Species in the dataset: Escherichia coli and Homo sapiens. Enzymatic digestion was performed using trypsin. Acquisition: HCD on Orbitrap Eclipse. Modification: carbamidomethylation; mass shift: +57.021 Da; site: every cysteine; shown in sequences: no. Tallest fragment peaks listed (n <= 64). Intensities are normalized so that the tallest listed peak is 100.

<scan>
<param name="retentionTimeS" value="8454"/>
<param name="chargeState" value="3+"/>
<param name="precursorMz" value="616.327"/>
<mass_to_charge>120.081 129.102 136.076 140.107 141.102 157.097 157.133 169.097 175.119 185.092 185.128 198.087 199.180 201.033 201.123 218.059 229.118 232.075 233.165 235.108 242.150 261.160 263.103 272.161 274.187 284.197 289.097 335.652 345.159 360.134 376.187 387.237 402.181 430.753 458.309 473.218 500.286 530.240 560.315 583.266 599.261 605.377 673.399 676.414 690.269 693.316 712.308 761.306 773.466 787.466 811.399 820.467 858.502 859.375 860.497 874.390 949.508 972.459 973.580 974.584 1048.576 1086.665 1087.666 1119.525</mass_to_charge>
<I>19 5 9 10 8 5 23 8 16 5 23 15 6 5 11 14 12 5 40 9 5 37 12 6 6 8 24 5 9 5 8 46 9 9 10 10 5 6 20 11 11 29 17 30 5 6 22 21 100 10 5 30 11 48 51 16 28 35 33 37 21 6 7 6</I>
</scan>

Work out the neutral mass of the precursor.
Evaluating 3 × (m/z − 1.00728) gives 1845.959 Da.

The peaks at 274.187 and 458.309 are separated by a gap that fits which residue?
The spacing of 184.122 matches lysine (K) with propionylation, whose residue mass is 184.121.

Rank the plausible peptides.
GCALQCAILSPAFK(+56.03)VR
Match probability: 0.90

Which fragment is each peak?
175.119: y1
274.187: y2
458.309: y3
605.377: y4
676.414: y5
773.466: y6
387.237: y6^2
860.497: y7
430.753: y7^2
973.580: y8
1086.665: y9
218.059: b2
289.097: b3
402.181: b4
530.240: b5
690.269: b6
761.306: b7
874.390: b8
141.102: int. PA-CO
157.097: int. SP-CO
157.133: int. AL-CO
169.097: int. PA
185.092: int. SP
185.128: int. AL
201.123: int. LS
232.075: int. CA
242.150: int. LQ
284.197: int. K(+56.03)V
345.159: int. CAL
360.134: int. QCA
473.218: int. CALQ
500.286: int. PAFK(+56.03)
120.081: immonium F
974.584: y8 M+1
1087.666: y9 M+1